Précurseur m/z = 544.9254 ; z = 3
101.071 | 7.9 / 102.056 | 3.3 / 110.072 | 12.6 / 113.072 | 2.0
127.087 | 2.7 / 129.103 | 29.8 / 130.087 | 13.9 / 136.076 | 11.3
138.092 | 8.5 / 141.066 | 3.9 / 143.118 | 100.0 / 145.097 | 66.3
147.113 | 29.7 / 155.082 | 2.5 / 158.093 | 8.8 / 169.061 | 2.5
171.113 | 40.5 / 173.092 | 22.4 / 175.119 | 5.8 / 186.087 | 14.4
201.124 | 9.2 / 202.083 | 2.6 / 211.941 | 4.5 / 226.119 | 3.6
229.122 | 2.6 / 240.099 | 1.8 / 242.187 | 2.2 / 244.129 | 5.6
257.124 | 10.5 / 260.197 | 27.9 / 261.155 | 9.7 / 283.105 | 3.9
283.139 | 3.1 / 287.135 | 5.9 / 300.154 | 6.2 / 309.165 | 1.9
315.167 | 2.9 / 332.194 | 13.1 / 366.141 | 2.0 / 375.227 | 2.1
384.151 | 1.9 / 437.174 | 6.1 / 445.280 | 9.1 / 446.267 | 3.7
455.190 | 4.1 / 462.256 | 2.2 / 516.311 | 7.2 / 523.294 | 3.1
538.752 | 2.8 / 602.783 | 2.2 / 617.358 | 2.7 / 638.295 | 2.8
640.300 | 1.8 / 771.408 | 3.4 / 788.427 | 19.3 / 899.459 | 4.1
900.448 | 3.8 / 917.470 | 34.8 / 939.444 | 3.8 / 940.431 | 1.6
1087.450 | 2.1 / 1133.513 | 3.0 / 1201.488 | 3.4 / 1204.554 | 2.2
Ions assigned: 147.113 = y1 +K; 260.197 = y2 +I; 375.227 = y3 +D; 462.256 = y4 +S; 939.444 = y8; 538.752 = y9++ +H; 1133.513 = y10 +G; 1204.554 = y11 +A; 602.783 = y11++; 638.295 = y12++ +A; 173.092 = b2 +TA; 287.135 = b3 +N; 129.103 = y1-H2O; 130.087 = y1-NH3; 242.187 = y2-H2O; 155.082 = b2-H2O; 145.097 = a2; 257.124 = ANA internal; 101.071 = immonium Q; 110.072 = immonium H; 136.076 = immonium Y
Putative peptide: TANAAAGHDQAYSDIK
Estimated confidence: 0.99
Formula: C68H105N21O26
Protein: Uncharacterized protein YqiK (yqiK, P54527)
Protein positions: 73-88
Species: Bacillus subtilis

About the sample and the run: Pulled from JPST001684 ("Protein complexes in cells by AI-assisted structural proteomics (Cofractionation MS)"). Sample organism: Bacillus subtilis subsp. subtilis str. 168. Conditions of this sample: strain: 168. Digestion was done with trypsin. Spectra were acquired on Q Exactive.